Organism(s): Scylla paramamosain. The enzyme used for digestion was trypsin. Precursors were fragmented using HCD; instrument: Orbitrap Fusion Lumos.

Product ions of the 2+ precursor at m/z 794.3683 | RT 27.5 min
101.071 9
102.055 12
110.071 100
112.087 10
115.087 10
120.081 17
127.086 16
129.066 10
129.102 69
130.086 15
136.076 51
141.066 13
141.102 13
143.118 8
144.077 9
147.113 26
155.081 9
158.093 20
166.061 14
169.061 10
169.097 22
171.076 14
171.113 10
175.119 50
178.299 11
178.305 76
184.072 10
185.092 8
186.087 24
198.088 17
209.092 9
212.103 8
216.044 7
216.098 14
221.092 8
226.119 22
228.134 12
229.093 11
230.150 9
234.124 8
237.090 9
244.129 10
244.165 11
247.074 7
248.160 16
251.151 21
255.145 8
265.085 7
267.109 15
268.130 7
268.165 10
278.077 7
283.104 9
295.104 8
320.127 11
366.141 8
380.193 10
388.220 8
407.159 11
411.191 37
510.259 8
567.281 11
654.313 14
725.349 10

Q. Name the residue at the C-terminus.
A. Lysine, written K.

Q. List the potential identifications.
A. ANNTEYGLASGVM(+31.99)TK
Match probability: 90%

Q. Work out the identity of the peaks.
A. 102.055 -> imm. E; 129.102 -> y1-18; 130.086 -> y1-17; 136.076 -> imm. Y; 147.113 -> y1; 158.093 -> a2; 169.061 -> b2-17; 186.087 -> b2; 198.088 -> internal ASG-18; 216.098 -> internal ASG; 226.119 -> internal SGV-18; 230.150 -> y2-18; 244.129 -> internal SGV; 248.160 -> y2; 283.104 -> b3-17; 320.127 -> internal GVM(+31.99); 407.159 -> internal SGVM(+31.99); 411.191 -> y3; 510.259 -> y4; 567.281 -> y5; 654.313 -> y6; 725.349 -> y7

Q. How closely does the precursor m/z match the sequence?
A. By calculation the m/z is 794.3696, which means an error of -1.6 ppm.